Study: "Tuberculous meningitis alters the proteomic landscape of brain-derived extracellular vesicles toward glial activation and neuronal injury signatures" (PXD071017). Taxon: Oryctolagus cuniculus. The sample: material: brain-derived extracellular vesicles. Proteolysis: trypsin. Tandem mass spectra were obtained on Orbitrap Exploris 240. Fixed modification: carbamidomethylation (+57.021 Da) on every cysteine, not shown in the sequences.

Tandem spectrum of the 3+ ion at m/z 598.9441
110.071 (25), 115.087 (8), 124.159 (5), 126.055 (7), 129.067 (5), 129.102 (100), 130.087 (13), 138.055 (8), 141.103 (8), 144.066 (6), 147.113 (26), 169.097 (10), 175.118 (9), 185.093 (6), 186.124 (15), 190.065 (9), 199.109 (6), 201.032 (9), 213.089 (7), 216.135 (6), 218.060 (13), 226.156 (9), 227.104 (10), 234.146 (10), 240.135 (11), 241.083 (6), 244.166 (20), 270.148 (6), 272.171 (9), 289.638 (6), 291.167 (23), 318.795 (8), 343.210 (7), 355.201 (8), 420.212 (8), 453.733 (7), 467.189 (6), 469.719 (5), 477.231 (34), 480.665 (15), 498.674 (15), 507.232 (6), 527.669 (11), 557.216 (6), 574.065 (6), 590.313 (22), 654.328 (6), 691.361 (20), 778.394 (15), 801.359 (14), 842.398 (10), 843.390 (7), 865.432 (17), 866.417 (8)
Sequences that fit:
* GCGKPATEESSTLGEGSK | firm, 99%
PTMs: only the fixed ones
Calculated mass: 1793.8102 Da
Error: +0.2 ppm
Share of listed intensity explained: 49%
Bonds covered: 11 of 17
Protein match: Neural cell adhesion molecule L1-like protein (CHL1, G1SLX1)
Species: Oryctolagus cuniculus
Neutral mass: 1793.810 Da
Marked peaks:
* 129.102 = y1-H2O+
* 130.087 = y1-NH3+
* 147.113 = y1+
* 190.065 = a2+
* 216.135 = y2-H2O+
* 218.060 = b2+
* 234.146 = y2+
* 291.167 = y3+
* 420.212 = y4+
* 477.231 = y5+
* 590.313 = y6+
* 691.361 = y7+
* 778.394 = y8+
* 801.359 = b8+
* 865.432 = y9+